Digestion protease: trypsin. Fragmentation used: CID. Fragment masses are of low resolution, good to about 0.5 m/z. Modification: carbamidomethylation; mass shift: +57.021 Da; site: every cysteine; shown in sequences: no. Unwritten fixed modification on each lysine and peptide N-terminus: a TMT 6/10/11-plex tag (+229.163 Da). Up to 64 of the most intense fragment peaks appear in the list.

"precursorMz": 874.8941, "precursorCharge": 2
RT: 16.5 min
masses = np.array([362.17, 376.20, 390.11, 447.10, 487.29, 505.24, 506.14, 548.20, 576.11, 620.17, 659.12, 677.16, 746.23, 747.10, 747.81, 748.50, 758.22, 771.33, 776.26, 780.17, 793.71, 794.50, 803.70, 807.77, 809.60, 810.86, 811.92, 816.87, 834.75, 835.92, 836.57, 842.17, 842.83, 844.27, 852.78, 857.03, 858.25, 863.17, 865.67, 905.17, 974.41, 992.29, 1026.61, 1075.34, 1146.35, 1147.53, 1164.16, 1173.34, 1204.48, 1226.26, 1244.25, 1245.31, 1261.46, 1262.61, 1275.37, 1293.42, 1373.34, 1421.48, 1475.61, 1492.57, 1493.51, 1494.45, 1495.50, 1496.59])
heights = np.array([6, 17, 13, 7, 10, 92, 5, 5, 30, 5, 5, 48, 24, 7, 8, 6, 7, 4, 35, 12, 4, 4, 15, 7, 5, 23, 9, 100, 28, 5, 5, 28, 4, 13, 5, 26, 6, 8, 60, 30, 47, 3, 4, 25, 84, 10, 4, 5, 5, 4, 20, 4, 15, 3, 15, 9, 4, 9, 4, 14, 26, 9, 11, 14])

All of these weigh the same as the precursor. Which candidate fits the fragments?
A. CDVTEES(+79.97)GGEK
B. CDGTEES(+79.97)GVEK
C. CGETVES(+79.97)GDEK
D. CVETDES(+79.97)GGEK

(C)
The b and y ions that match come to 6 for A, 5 for B, 14 for C and 6 for D.

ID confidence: very high, 99%
Assigned peaks:
362.17	a1
376.20	y1
390.11	b1
447.10	b2
505.24	y2
506.14	y2 13C
548.20	a3
576.11	b3
620.17	y3
659.12	b4-H2O
677.16	b4 or y4
746.23	y5-H3PO4
747.10	y5-H3PO4 13C
758.22	b5-H2O
776.26	b5
844.27	y5
865.67	precursor-H2O²⁺
905.17	b6
974.41	y7-H3PO4
1075.34	y8-H3PO4
1146.35	b9-H3PO4
1147.53	b9-H3PO4 13C
1173.34	y8
1204.48	y9-H3PO4
1226.26	b9-H2O
1244.25	b9
1245.31	b9 13C
1261.46	y10-H3PO4
1262.61	y10-H3PO4 13C
1275.37	b10-H3PO4
1373.34	b10